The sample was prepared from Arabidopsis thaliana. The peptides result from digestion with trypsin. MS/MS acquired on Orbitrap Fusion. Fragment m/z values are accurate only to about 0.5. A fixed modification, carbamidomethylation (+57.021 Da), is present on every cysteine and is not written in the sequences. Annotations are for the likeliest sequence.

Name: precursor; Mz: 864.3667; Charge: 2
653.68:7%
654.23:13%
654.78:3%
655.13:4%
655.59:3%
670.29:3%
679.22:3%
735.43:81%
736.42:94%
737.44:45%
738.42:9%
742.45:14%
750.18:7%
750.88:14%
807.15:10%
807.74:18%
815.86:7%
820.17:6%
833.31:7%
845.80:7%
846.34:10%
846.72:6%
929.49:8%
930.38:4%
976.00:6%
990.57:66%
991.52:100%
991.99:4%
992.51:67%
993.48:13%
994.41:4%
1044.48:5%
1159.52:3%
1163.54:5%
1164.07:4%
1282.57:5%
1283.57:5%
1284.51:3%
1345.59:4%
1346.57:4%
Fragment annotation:
y6 670.29
y9 +GSD 929.49
y10 +D 1044.48
y11 +D 1159.52
y12 +W 1345.59
a12 1282.57
y9+i 930.38
y12+i 1346.57
Peptide matches:
- [+26.0157]-GGNQWDDGSDHDAVTK (unlikely, 30%)
Precursor neutral mass: 1726.719 Da